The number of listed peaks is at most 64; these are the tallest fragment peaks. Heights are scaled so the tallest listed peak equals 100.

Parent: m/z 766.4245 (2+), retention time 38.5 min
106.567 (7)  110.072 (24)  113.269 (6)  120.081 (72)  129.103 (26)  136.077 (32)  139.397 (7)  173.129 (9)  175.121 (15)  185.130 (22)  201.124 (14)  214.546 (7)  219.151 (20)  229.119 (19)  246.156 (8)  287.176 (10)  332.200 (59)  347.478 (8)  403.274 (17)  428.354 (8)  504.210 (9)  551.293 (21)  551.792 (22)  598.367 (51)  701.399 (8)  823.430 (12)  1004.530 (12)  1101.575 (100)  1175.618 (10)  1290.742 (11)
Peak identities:
120.081: Imm-F
175.121: y1
185.130: b2
246.156: y2
332.200: b3
504.210: internal-PSGFD
551.293: y11++
551.792: y11++ 13C
598.367: y6
1004.530: y10
1101.575: y11
Leading candidate: LAFVPSGFDPAALAR - confident, 99%
Elemental formula: C72H110N18O19 | Mass error: +9.8 ppm | Explained intensity: 61% | Bond coverage: 7 of 14 | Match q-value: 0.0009 | Measured neutral mass: 1530.834 Da

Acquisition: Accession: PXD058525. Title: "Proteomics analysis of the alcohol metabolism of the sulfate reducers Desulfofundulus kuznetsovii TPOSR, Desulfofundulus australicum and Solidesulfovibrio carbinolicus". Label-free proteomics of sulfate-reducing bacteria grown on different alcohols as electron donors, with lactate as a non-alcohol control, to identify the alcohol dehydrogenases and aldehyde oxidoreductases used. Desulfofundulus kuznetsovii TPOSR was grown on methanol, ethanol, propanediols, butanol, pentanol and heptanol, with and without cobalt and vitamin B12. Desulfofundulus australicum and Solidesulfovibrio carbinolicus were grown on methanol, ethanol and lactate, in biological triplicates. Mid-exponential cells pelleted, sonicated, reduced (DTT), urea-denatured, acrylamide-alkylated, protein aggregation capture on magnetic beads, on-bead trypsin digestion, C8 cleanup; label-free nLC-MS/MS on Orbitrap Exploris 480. Conditions of this sample: material: cells; genotype: wild type; treatment: electron donor: ethanol; dose: 20 mM; medium: sulfate basal medium with cobalt and vitamin B12; time: mid-exponential phase. Proteins were digested with trypsin. Fragmentation was carried out by HCD, with Orbitrap Exploris 480 as the instrument.